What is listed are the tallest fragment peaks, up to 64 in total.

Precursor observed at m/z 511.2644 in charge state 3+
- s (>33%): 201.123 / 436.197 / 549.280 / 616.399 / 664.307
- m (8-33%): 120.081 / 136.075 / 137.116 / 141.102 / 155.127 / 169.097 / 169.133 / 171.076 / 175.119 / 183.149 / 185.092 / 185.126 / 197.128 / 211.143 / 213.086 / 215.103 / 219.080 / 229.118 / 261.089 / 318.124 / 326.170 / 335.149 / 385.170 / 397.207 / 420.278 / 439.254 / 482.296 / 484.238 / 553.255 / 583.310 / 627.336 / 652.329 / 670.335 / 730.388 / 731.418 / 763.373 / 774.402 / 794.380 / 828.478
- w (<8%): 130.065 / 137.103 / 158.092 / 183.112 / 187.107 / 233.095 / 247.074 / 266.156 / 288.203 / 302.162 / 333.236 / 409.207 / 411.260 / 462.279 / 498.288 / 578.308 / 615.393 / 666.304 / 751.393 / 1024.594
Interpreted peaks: {"158.09": "y1-NH3", "169.13": "a2", "175.12": "y1", "197.13": "b2", "318.12": "y2-NH3", "335.15": "y2", "385.17": "int. PTAN(deam)", "436.20": "y3", "484.24": "b5", "549.28": "y4", "583.31": "b6", "652.33": "b7-H2O", "664.31": "y5", "670.34": "b7", "751.39": "b8-H2O", "763.37": "y6"}
Possible identities:
1) VPTAN(deam)VSVVDLTC(cam)R	99%
Modified residues: deamidation on N5 and carbamidomethylation on C13 | Share of listed intensity explained: 33% | Protein match: Glyceraldehyde-3-phosphate dehydrogenase (GAPDH, P04406) | Location: 235-248 | Organism: Homo sapiens | Precursor neutral mass: 1530.771 Da | Residues whose order the peaks leave open: V1-P2, T3-N5

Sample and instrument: The sample was sourced from Homo sapiens. Sample details: method: SILAC spike-in standard, Q Exactive LC-MS/MS. Cleaved with trypsin. How were the ions fragmented? By HCD.